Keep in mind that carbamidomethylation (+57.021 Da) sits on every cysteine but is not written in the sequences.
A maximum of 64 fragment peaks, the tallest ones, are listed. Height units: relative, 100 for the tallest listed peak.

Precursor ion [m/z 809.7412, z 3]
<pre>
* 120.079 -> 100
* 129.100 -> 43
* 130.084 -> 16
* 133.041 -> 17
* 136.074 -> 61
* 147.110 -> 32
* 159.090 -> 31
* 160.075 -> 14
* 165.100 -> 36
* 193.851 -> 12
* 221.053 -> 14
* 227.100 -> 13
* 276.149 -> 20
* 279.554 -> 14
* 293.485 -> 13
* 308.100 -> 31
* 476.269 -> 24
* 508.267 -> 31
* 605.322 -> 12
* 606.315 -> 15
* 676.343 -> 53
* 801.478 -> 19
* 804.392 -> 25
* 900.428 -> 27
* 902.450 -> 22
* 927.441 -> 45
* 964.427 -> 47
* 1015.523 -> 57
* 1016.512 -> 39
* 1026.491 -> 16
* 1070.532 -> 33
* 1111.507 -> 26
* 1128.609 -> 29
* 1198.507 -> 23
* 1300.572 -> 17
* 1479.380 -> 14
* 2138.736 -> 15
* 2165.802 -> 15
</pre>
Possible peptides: {"FCVLRPELITSFCQAESLEK": "90%"}
Formula: C107H171N27O33S2
Calculated mass: 2426.1974 Da
Matched intensity: 59%
Cleavages seen: 13 of 19
Observed mass: 2426.202 Da
Stretches of unproven order: F1-C2, V3-E7, S17-L18
Peak identities:
| m/z | ion |
|---|---|
| 147.110 | y1+ |
| 276.149 | y2+ |
| 476.269 | y4+ |
| 605.322 | y5+ |
| 676.343 | y6+ |
| 804.392 | y7+ |
| 964.427 | y8+ |
| 1111.507 | y9+ |
| 1198.507 | y10+ |
| 308.100 | b2+ |
| 902.450 | b7+ |
| 1015.523 | b8+ |
| 508.267 | b8++ |
| 1128.609 | b9+ |
| 129.100 | y1-H2O+ |
| 130.084 | y1-NH3+ |
| 606.315 | b10-H2O++ |
| 227.100 | int. PE |
| 120.079 | Imm-F |
| 133.041 | Imm-C(cam) |

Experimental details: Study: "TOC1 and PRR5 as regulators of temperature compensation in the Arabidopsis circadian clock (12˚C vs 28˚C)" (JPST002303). Taxonomy: Arabidopsis thaliana. Digestion: trypsin. Instrument: Orbitrap Exploris 480; fragmentation: HCD.